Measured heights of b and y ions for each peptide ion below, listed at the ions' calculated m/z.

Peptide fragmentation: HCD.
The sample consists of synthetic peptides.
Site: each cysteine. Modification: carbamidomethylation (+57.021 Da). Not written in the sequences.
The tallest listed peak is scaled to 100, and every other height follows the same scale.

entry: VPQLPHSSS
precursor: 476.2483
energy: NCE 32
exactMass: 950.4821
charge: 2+
mass_to_charge: [106.050, 193.082, 197.128, 280.114, 325.187, 336.695, 378.188, 380.211, 417.173, 423.727, 426.714, 438.271, 514.226, 627.310, 672.383, 755.368, 852.421]
rel_int: [2.1, 4.1, 10.5, 4.0, 2.7, 3.7, 0.7, 1.9, 11.5, 0.6, 100.0, 3.0, 42.8, 19.4, 1.9, 10.5, 14.5]
ann: ["y1", "y2", "b2", "y3", "b3", "b6++", "y7++", "b7++", "y4", "b8++", "y8++", "b4", "y5", "y6", "b6", "y7", "y8"]

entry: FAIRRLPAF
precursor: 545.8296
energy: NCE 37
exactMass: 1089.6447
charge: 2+
mass_to_charge: [166.086, 219.113, 237.123, 322.703, 334.176, 436.777, 463.290, 472.295, 603.361, 644.399]
rel_int: [31.5, 12.4, 5.2, 14.2, 13.8, 9.0, 2.5, 100.0, 6.5, 2.3]
ann: ["y1", "b2", "y2", "b5++", "y3", "y7++", "b8++", "y8++", "y5", "b5"]

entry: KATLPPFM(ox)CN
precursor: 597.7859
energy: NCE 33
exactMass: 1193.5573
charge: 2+
mass_to_charge: [133.061, 200.139, 256.166, 293.091, 301.187, 304.692, 414.271, 440.127, 451.744, 511.324, 587.195, 608.377, 684.248, 755.445, 781.301, 894.385, 902.480, 1062.511]
rel_int: [26.8, 19.5, 5.0, 58.3, 9.9, 6.8, 82.7, 18.7, 3.3, 12.2, 2.8, 1.5, 17.8, 19.6, 100.0, 1.6, 10.7, 2.0]
ann: ["y1", "b2", "b5++", "y2", "b3", "b6++", "b4", "y3", "b8++", "b5", "y4", "b6", "y5", "b7", "y6", "y7", "b8", "b9"]

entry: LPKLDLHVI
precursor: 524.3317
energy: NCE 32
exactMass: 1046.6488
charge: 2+
mass_to_charge: [132.102, 211.144, 231.170, 368.229, 409.250, 419.263, 458.784, 467.790, 481.313, 596.340, 709.424, 817.493, 837.519, 934.572]
rel_int: [20.6, 14.3, 14.1, 10.8, 19.9, 17.8, 16.1, 100.0, 8.3, 10.0, 24.1, 12.8, 30.0, 17.3]
ann: ["y1", "b2", "y2", "y3", "b7++", "y7++", "b8++", "y8++", "y4", "y5", "y6", "b7", "y7", "y8"]

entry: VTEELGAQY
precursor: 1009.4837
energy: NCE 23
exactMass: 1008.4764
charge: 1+
mass_to_charge: [182.081, 201.123, 310.140, 330.166, 381.177, 438.198, 459.209, 551.282, 572.293, 629.314, 680.325, 700.351, 809.368, 828.410, 910.415]
rel_int: [0.2, 2.2, 17.4, 3.1, 5.1, 13.4, 34.3, 45.5, 55.9, 34.1, 14.2, 100.0, 8.4, 74.6, 1.7]
ann: ["y1", "b2", "y2", "b3", "y3", "y4", "b4", "y5", "b5", "b6", "y6", "b7", "y7", "b8", "y8"]

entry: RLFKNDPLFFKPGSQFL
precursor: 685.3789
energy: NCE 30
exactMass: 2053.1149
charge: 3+
mass_to_charge: [132.102, 270.192, 279.170, 330.203, 387.716, 388.719, 417.261, 436.243, 492.785, 535.787, 545.356, 566.319, 639.853, 640.856, 648.335, 659.399, 698.369, 703.901, 774.426, 776.430, 780.938, 824.454, 871.478, 888.483, 923.499, 949.514, 962.017, 984.562, 1070.567, 1131.631, 1183.651, 1278.699, 1280.704, 1406.794]
rel_int: [21.4, 6.0, 33.9, 4.4, 98.0, 7.4, 21.5, 18.1, 49.1, 2.0, 13.5, 23.5, 10.7, 12.1, 69.6, 9.7, 1.9, 11.9, 100.0, 27.6, 3.1, 5.8, 4.9, 29.5, 30.0, 3.0, 7.3, 9.1, 44.9, 8.2, 6.2, 4.7, 14.4, 3.3]
ann: ["y1", "b2", "y2", "b5++", "b6++", "y7++", "b3", "b7++", "b8++", "y9++", "b4", "b9++", "b10++", "y11++", "y6", "b5", "y12++", "b11++", "b6", "y7", "b13++", "b14++", "b7", "b15++", "y8", "y16++", "b16++", "b8", "y9", "b9", "y10", "b10", "y11", "b11"]

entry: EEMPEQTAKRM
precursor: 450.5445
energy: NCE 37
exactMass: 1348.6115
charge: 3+
mass_to_charge: [259.092, 306.159, 432.224, 434.254, 480.750, 505.292, 606.339, 734.398, 863.440, 960.493]
rel_int: [13.4, 7.9, 17.9, 19.9, 56.6, 36.4, 63.4, 100.0, 70.4, 30.0]
ann: ["b2", "y2", "y7++", "y3", "y8++", "y4", "y5", "y6", "y7", "y8"]

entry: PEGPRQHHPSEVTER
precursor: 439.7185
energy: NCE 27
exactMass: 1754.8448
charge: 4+
mass_to_charge: [175.119, 203.108, 227.103, 269.143, 304.162, 313.823, 346.174, 375.185, 401.701, 405.209, 409.206, 418.199, 451.222, 470.231, 504.278, 510.590, 553.605, 626.794, 633.320, 720.352, 802.395, 817.405]
rel_int: [8.2, 2.6, 4.0, 3.1, 2.7, 2.8, 2.5, 13.1, 10.4, 20.6, 100.0, 14.3, 3.9, 52.9, 10.7, 31.5, 55.9, 11.2, 23.3, 23.0, 24.5, 14.4]
ann: ["y1", "y3++", "b2", "b5++", "y2", "b8+++", "b9+++", "b10+++", "b7++", "y3", "y7++", "b11+++", "b12+++", "b8++", "y4", "y13+++", "y14+++", "b11++", "y5", "y6", "b7", "y7"]

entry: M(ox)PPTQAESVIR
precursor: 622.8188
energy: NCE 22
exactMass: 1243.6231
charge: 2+
mass_to_charge: [175.119, 245.095, 288.203, 342.148, 387.271, 401.725, 443.196, 474.303, 500.775, 549.301, 571.254, 603.346, 642.292, 674.383, 771.334, 802.442, 858.366, 903.489, 957.435, 1000.542, 1070.519, 1097.595]
rel_int: [5.5, 17.0, 3.5, 1.8, 1.6, 0.6, 2.5, 6.1, 100.0, 23.9, 3.6, 7.3, 2.5, 13.2, 2.4, 8.8, 0.5, 6.7, 1.2, 45.7, 1.9, 5.5]
ann: ["y1", "b2", "y2", "b3", "y3", "y7++", "b4", "y4", "y9++", "y10++", "b5", "y5", "b6", "y6", "b7", "y7", "b8", "y8", "b9", "y9", "b10", "y10"]

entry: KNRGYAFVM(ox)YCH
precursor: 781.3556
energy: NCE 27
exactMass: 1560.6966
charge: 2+
mass_to_charge: [156.077, 316.107, 399.246, 468.756, 479.171, 542.274, 619.331, 623.805, 626.206, 660.287, 690.368, 703.821, 717.308, 725.275, 837.437, 872.343, 936.505, 943.380, 1083.540, 1163.465, 1246.604, 1406.634]
rel_int: [100.0, 44.4, 6.8, 4.6, 22.7, 9.6, 5.1, 7.9, 18.5, 5.0, 11.4, 30.8, 10.7, 6.0, 15.1, 6.8, 31.8, 2.9, 12.7, 3.2, 14.2, 6.9]
ann: ["y1", "y2", "b3", "b8++", "y3", "b9++", "b5", "b10++", "y4", "y10++", "b6", "b11++", "y11++", "y5", "b7", "y6", "b8", "y7", "b9", "y9", "b10", "b11"]

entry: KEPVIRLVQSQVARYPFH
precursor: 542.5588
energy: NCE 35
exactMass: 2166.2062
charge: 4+
mass_to_charge: [156.077, 258.145, 303.145, 355.198, 395.703, 400.198, 445.238, 468.305, 534.295, 535.658, 552.783, 563.261, 571.990, 590.012, 605.013, 616.812, 622.363, 637.363, 671.386, 680.378, 719.362, 722.888, 790.399, 857.481, 889.468, 907.015, 1104.558]
rel_int: [100.0, 8.0, 3.4, 0.6, 1.1, 5.5, 1.7, 0.7, 2.3, 1.2, 2.4, 2.2, 3.7, 1.4, 4.0, 1.4, 2.1, 84.4, 2.5, 7.4, 1.7, 1.7, 7.5, 3.9, 5.9, 3.2, 2.9]
ann: ["y1", "b2", "y2", "b3", "y6++", "y3", "y7++", "b8++", "y13+++", "b14+++", "y9++", "y4", "y14+++", "b15+++", "y15+++", "y10++", "b16+++", "y16+++", "b17+++", "y17+++", "y5", "y12++", "y6", "y14++", "y7", "y15++", "y9"]

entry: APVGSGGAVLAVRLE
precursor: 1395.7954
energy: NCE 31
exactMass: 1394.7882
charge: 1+
mass_to_charge: [587.351, 597.299, 696.367, 700.435, 809.452, 880.489, 1135.658, 1227.706, 1248.742]
rel_int: [34.4, 50.8, 80.2, 35.3, 81.0, 46.9, 66.0, 41.7, 100.0]
ann: ["y5", "b8", "b9", "y6", "b10", "b11", "b13", "y13", "b14"]

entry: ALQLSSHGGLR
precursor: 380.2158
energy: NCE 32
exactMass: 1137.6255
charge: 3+
mass_to_charge: [175.119, 185.128, 270.156, 288.203, 313.672, 345.224, 357.188, 402.246, 413.730, 426.271, 477.759, 534.301, 539.305, 626.337, 713.369, 826.453, 954.512]
rel_int: [20.7, 19.1, 64.7, 2.1, 28.1, 11.5, 45.8, 100.0, 20.7, 0.2, 1.3, 0.5, 30.5, 25.6, 61.3, 10.0, 0.3]
ann: ["y1", "b2", "y5++", "y2", "y6++", "y3", "y7++", "y4", "y8++", "b4", "y9++", "y10++", "y5", "y6", "y7", "y8", "y9"]